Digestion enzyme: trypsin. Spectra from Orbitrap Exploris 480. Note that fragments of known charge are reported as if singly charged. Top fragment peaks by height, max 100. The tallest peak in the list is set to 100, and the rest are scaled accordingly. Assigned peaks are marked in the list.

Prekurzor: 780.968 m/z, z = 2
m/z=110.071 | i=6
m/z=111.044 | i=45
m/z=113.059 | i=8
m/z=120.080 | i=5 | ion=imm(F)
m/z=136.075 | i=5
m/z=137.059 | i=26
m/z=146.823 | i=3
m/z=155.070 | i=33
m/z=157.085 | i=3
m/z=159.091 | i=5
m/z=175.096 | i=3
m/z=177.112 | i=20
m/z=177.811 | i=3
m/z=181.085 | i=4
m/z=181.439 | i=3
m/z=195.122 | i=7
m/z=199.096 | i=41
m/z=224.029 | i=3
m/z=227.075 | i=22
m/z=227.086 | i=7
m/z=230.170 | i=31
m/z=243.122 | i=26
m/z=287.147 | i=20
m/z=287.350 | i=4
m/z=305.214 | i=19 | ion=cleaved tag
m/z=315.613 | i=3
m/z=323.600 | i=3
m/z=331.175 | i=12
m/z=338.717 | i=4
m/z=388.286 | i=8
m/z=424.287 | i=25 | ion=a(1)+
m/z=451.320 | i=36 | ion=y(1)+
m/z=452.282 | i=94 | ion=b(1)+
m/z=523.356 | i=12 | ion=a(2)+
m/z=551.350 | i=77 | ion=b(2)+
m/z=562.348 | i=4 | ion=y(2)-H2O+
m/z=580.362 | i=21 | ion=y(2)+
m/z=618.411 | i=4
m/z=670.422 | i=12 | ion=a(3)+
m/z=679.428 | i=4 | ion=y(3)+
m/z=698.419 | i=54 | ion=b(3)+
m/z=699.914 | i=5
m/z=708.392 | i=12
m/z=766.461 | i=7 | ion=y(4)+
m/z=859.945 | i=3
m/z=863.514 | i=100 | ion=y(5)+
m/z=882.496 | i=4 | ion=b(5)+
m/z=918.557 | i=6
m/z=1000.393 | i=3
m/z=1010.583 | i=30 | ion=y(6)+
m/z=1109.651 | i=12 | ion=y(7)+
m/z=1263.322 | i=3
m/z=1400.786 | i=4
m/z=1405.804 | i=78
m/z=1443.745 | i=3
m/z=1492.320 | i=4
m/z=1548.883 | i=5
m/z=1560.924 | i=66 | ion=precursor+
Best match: (tmtpro)-FVFPSVEK(tmtpro)
ID confidence: confident, 99%
Monoisotopic mass: 1559.9209 Da
Share of listed intensity explained: 54%
Order taken from the database: none